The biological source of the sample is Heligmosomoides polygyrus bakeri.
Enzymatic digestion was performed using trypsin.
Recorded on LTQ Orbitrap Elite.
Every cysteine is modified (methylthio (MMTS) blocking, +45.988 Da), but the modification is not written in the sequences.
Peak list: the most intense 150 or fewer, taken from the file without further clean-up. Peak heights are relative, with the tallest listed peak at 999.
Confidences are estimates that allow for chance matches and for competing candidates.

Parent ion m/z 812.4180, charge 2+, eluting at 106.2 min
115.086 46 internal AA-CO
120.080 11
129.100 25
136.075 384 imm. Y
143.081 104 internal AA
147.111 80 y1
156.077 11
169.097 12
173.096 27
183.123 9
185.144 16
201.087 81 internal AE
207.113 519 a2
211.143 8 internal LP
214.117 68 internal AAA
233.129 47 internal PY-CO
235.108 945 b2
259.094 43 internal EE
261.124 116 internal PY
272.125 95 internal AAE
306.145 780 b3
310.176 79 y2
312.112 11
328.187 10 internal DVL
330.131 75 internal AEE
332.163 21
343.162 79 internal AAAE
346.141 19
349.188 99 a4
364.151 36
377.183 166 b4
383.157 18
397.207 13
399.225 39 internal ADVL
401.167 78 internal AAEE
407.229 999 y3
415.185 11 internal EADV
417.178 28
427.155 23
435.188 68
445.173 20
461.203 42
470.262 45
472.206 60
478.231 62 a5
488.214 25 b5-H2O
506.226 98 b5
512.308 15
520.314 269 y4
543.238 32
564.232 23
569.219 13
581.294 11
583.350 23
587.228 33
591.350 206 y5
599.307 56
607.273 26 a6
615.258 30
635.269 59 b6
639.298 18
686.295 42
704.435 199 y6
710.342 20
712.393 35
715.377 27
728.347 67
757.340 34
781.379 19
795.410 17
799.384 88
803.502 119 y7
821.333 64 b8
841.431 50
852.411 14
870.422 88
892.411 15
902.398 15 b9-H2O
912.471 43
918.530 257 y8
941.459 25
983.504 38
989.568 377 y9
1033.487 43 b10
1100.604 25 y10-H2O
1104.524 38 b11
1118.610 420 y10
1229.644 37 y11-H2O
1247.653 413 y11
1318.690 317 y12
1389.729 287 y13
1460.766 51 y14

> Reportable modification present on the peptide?
No modifications to list.

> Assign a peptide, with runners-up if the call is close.
YAAAEEADVLALPYK [very strong, 99%]